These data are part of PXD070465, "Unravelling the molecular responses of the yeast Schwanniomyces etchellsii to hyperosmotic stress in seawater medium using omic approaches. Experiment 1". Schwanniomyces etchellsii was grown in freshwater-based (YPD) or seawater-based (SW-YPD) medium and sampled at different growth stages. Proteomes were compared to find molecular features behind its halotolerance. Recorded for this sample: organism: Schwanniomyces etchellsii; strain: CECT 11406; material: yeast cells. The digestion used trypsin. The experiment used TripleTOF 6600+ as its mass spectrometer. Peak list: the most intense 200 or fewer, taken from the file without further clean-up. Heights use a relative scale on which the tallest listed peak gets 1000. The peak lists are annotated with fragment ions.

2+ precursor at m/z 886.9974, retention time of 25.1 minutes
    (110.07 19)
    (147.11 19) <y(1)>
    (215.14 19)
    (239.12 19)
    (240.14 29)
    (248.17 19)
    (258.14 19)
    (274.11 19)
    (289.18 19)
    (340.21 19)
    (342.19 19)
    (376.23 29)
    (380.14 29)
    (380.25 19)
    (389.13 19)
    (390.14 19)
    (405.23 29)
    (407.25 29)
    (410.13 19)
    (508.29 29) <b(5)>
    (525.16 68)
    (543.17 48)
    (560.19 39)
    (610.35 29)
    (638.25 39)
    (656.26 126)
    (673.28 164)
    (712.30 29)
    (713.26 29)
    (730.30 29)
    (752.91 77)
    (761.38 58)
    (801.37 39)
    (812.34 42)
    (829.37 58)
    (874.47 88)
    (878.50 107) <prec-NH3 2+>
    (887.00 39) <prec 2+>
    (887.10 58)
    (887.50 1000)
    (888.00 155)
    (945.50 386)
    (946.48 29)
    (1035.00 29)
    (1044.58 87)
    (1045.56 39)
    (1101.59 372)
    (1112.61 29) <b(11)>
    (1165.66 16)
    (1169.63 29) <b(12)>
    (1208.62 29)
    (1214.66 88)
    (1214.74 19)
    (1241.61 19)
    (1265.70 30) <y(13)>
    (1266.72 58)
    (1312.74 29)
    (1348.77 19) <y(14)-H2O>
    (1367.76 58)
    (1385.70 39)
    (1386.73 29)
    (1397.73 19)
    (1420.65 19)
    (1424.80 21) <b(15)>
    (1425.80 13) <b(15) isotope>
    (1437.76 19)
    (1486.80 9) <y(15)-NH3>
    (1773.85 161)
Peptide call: GVLHTTGGYLLGAALTTK
Reliability: 0.90
PTMs: none
Formula: C80H133N21O24
Precursor error: -1.7 ppm
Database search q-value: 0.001
Measured neutral mass: 1771.980 Da